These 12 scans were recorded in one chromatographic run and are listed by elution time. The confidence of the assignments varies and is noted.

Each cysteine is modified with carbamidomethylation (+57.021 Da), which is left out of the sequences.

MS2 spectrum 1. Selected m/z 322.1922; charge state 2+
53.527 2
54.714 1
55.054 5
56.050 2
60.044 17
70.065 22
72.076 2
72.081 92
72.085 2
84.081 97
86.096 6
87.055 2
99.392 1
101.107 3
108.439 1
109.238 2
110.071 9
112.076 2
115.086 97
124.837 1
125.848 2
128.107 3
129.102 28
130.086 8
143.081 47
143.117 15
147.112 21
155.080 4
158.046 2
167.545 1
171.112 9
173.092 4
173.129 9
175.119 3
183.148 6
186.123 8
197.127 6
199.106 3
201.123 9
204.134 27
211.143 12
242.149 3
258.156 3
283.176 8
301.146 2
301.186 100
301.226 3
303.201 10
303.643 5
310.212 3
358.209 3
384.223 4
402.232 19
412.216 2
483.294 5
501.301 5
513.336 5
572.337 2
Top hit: AAVTPGK
Confidence: 95%
PTMs: none
Bond coverage: 6 of 6
Taxon: Homo sapiens
Order not fixed by the main ion series: none
Explained peaks:
70.065	P immonium
72.081	V immonium
84.081	K-NH3 immonium
101.107	K immonium
115.086	a2
129.102	y1-H2O
130.086	y1-NH3
143.081	b2
143.117	internal AV-CO
147.112	y1
155.080	internal PG
171.112	internal AV
173.129	internal VT-CO
186.123	y2-H2O
199.106	internal TP
201.123	internal VT
204.134	y2
242.149	b3
283.176	y3-H2O
301.186	y3
384.223	y4-H2O
402.232	y4
483.294	y5-H2O
501.301	y5
572.337	y6

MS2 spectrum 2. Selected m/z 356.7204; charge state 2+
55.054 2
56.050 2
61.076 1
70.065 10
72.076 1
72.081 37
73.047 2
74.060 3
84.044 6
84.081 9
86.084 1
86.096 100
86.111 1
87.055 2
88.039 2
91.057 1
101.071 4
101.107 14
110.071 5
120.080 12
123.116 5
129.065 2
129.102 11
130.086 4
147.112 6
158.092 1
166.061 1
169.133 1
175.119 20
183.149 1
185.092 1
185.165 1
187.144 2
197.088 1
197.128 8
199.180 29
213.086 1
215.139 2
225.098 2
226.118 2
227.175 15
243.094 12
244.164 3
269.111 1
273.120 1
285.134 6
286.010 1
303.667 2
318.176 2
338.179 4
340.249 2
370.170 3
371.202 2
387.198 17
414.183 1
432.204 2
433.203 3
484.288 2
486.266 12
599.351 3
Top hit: no peptide assigned

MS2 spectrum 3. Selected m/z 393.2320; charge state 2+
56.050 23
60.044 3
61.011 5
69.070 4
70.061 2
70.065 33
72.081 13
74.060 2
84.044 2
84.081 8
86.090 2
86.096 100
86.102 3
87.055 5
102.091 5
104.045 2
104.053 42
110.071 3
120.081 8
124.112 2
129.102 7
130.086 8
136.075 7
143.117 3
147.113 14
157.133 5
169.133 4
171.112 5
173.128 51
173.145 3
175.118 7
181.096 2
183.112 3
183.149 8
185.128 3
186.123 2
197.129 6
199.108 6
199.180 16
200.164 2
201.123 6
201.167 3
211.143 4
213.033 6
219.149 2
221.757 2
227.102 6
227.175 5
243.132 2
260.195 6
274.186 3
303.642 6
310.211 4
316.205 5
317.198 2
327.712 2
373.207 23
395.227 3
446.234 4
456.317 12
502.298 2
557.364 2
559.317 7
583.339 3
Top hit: MPTPVIK
Confidence: 75%
Explained peaks:
70.065	P immonium
72.081	V immonium
74.060	T immonium
84.081	K-NH3 immonium
86.096	L/I immonium
104.053	M immonium
129.102	y1-H2O
130.086	y1-NH3
147.113	y1
169.133	internal PV-CO
171.112	internal PT-CO
181.096	internal PT-H2O
197.129	internal PV
199.108	internal PT
260.195	y2
310.211	internal PVI
327.712	y6++
395.227	internal PTPV
456.317	y4
557.364	y5

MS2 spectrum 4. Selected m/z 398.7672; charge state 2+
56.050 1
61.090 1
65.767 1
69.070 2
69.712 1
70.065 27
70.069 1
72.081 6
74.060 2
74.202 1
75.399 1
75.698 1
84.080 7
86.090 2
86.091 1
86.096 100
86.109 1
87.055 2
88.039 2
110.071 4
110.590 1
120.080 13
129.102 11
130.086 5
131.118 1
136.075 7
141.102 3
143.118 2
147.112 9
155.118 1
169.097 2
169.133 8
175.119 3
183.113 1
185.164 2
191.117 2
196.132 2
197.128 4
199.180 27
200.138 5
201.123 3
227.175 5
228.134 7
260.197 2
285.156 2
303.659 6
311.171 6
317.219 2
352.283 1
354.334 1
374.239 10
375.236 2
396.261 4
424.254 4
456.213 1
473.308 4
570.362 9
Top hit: ILPVGGIK
Confidence: 85%
PTMs: none
Bond coverage: 6 of 7
Taxon: Homo sapiens
Order not fixed by the main ion series: none
Explained peaks:
70.065	P immonium
72.081	V immonium
84.080	K-NH3 immonium
86.096	L/I immonium
129.102	y1-H2O
130.086	y1-NH3
147.112	y1
169.133	internal PV-CO
197.128	internal PV
199.180	a2
227.175	b2
228.134	internal GGI
260.197	y2
311.171	internal PVGG
317.219	y3
374.239	y4
424.254	internal PVGGI
473.308	y5
570.362	y6

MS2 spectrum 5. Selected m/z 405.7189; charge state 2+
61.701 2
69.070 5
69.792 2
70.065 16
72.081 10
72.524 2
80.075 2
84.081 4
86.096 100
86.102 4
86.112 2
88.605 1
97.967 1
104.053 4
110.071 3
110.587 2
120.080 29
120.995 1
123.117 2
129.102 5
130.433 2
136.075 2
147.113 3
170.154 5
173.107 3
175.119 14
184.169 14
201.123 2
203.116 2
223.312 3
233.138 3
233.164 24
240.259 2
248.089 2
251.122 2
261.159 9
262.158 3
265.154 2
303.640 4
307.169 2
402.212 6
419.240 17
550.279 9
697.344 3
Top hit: LFSTTNK
Confidence: 20%
Alternative assignments: ISYSVNK 10%
The evidence is split between these peptides.
Explained peaks for the first candidate:
84.081	K-NH3 immonium
86.096	L/I immonium
120.080	F immonium
129.102	y1-H2O
147.113	y1
233.164	a2
261.159	b2
550.279	b5
697.344	y6

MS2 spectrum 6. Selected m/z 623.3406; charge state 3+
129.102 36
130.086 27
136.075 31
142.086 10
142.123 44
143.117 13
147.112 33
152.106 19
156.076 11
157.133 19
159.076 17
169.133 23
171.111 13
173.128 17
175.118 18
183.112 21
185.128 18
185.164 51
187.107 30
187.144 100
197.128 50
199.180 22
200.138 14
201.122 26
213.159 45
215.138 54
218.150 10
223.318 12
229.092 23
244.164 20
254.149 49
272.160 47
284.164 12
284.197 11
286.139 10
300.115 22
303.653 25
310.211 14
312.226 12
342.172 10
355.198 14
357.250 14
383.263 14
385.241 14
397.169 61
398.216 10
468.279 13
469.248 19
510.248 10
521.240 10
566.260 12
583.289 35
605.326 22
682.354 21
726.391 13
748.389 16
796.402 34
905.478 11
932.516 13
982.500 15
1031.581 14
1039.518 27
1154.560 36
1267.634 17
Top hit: none found

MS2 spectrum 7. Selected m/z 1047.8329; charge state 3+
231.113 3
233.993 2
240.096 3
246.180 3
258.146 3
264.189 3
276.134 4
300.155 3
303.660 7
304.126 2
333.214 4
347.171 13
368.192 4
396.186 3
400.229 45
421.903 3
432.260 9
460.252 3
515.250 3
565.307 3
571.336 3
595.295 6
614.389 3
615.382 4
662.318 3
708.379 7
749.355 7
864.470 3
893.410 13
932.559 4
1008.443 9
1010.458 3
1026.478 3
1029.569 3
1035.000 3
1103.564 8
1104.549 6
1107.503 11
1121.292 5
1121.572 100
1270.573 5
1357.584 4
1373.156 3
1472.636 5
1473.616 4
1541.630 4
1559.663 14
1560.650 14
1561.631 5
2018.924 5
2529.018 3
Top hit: no reliable match

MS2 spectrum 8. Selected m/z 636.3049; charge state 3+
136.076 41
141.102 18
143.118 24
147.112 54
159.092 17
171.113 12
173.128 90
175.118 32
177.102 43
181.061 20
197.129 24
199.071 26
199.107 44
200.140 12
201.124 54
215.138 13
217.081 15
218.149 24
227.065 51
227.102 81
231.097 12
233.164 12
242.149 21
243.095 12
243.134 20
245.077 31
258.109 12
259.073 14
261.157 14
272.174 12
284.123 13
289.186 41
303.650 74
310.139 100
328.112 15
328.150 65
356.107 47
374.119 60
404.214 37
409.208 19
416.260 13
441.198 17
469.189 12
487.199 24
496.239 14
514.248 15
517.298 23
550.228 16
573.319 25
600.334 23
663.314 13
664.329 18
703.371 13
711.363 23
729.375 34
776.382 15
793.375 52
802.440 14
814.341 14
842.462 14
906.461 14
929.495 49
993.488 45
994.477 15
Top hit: unknown

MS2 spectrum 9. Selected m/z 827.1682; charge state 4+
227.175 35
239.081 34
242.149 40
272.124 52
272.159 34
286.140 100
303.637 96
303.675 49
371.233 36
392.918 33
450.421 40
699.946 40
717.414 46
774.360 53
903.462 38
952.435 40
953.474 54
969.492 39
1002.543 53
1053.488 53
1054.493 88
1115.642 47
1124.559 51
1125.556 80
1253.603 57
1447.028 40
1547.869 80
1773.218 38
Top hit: none found

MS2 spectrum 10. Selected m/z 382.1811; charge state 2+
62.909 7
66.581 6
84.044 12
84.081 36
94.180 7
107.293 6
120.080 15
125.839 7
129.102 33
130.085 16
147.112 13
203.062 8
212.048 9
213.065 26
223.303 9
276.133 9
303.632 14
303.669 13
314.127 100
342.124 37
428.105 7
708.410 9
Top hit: KDGDNSK
Confidence: 55%
Explained peaks:
84.081	K-NH3 immonium
129.102	y1-H2O
130.085	y1-NH3
147.112	y1

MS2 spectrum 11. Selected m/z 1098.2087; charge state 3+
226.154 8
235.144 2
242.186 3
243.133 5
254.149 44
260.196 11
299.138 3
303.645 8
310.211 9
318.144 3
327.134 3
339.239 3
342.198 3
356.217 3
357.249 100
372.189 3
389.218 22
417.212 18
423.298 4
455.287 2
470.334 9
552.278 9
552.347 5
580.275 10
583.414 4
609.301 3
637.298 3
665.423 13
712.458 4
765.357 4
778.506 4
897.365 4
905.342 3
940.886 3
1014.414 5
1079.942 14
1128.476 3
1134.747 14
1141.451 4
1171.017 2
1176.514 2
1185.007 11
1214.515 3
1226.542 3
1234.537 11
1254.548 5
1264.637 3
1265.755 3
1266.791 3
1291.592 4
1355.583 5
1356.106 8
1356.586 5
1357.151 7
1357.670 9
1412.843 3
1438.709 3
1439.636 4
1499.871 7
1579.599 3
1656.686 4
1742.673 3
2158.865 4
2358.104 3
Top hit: no peptide assigned

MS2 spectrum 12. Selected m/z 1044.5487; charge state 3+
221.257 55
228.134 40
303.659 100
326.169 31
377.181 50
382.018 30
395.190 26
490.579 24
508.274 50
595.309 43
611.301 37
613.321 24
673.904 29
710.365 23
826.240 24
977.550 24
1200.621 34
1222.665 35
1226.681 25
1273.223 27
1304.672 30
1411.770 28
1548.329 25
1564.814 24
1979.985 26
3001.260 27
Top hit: no peptide assigned

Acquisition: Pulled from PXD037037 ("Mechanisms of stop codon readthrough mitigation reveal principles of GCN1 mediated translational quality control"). Species in the dataset: Caenorhabditis elegans and Homo sapiens. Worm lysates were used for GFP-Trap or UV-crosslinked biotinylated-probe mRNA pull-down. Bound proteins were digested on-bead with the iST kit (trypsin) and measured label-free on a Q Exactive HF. Enzymatic digestion was performed using trypsin. Acquired on Q Exactive HF with HCD.